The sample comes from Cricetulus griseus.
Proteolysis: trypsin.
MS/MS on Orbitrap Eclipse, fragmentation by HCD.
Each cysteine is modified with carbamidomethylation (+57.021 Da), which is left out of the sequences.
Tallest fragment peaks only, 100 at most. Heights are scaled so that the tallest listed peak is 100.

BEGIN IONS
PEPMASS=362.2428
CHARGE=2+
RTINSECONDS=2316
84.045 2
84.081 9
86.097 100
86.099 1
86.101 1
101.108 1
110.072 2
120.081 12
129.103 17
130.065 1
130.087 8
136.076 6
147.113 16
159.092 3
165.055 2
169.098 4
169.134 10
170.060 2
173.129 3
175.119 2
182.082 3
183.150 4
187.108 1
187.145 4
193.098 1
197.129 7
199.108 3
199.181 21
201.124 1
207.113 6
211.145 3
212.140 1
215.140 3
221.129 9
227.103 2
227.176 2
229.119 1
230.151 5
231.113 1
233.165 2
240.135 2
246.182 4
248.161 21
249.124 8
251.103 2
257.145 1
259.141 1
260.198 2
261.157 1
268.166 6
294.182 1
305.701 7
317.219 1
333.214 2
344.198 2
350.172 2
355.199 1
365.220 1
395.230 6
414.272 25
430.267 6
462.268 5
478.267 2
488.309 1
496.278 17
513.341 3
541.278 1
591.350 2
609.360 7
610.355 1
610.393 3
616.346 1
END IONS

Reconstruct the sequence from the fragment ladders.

Given a precursor m/z of 362.2428 and a charge of 2+, the neutral mass equals 722.471 Da.

y ions read from the C-terminal end; the starting point is water plus a proton (19.018):
y1 147.113: +128.095 = K
y2 246.182: +99.069 = V
y3 317.219: +71.037 = A
y4 414.272: +97.053 = P
y5 513.341: +99.069 = V
y6 610.393: +97.052 = P
Step from the final y ion to the whole peptide (MH+): 113.09 = L/I

The matched sequence, LPVPAVK, has a theoretical mass of 722.469 Da. The masses do not tell L from I, so that choice is not read from the ladders.

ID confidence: 99%
Ion assignments: 86.10 (imm L/I); 414.27 (y4); 129.10 (y1-H2O); 147.11 (y1); 169.13 (int. PV-CO); 84.08 (imm K-NH3); 130.09 (y1-NH3); 197.13 (int. PV); 305.70 (y6(2+)); 268.17 (int. VPA); 246.18 (y2); 169.10 (int. PA); 183.15 (a2); 610.39 (y6); 211.15 (b2); 513.34 (y5); 365.22 (int. PVPA); 317.22 (y3); 294.18 (int. PVP); 101.11 (imm K)